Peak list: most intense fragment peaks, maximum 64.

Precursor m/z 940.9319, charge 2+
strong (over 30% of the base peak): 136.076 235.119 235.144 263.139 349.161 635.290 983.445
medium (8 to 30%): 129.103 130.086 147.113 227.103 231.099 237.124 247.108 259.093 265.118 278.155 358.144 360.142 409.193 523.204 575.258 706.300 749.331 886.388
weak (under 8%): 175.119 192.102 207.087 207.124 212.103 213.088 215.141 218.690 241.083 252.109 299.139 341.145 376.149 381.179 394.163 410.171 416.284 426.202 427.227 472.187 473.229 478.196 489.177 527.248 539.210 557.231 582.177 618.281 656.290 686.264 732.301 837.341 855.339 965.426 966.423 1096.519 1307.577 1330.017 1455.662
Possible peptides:
#1 VYYTEEIPHNPEMMK | 99%
Modified residues: none
Formula: C84H125N19O26S2
Calculated monoisotopic mass: 1879.8485 Da
Share of listed intensity explained: 88%
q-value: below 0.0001
Residues whose order the peaks leave open: V1-Y2, P11-E12
Fragment ions:
129.103	y1-H2O
130.086	y1-NH3
136.076	Imm-Y
147.113	y1
207.124	int PH-CO
212.103	int NP
213.088	int TE-H2O
227.103	int PE
231.099	int TE
235.119	int PH
235.144	a2
237.124	int YT-CO
241.083	int EE-H2O
247.108	int YT-H2O
252.109	int HN
259.093	int EE
263.139	b2
265.118	int YT
278.155	y2
341.145	int NPE
349.161	int PHN
358.144	int PEM
360.142	int TEE
376.149	int YTE-H2O
394.163	int YTE
409.193	y3
426.202	b3
472.187	int NPEM
523.204	int YTEE
527.248	b4
575.258	int PHNPE
635.290	y5
656.290	b5
706.300	int PHNPEM
732.301	y6-NH3
749.331	y6
886.388	y7
965.426	y8-H2O
966.423	y8-NH3
983.445	y8
1096.519	y9
1455.662	y12

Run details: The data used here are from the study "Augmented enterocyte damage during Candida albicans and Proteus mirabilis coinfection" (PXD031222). The study covers Candida albicans and Proteus mirabilis HI4320. Recorded for this sample: strain: HI4320; medium: KBM cell culture medium; treatment: none (unconditioned medium); time: 5 h. Protease used: trypsin. Run on Q Exactive HF.